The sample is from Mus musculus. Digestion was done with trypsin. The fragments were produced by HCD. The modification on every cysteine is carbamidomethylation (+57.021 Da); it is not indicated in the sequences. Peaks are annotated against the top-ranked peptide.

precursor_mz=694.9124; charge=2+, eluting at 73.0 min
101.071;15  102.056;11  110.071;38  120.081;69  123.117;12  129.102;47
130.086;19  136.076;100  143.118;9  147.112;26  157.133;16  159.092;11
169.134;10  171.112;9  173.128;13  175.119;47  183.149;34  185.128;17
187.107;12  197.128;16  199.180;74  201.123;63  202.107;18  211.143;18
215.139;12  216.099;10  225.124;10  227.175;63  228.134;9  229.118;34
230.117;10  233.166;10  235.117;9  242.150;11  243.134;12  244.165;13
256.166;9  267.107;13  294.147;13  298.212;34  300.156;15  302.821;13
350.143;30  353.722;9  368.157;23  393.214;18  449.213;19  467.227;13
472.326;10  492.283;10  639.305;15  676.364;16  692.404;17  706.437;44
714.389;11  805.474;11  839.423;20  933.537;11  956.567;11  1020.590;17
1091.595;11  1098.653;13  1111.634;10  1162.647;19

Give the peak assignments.
  147.112 y1 +K
  294.147 y2 +M[+15.9949]
  393.214 y3 +V
  492.283 y4 +V
  692.404 y6 +SL
  805.474 y7 +L
  933.537 y9 +GA
  1020.590 y10 +S
  1091.595 y11 +A
  1162.647 y12 +A
  227.175 b2 +IL
  298.212 b3 +A
  129.102 y1-H2O
  130.086 y1-NH3
  1098.653 y12-CH4SO
  199.180 a2
  216.099 int. ASG
  242.150 int. GAL
  256.166 int. LAA

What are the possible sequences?
ILAASGALSLVVM[+15.9949]K
Assignment confidence: very high
Alternatives: nothing close

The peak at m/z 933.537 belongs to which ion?
m/z 933.537 is labelled y9, which refers to the last 9 residues (GALSLVVMK), charge 1+.

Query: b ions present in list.
b2 and b3.

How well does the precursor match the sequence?
Theory gives m/z 694.9127; the error is then -0.5 ppm.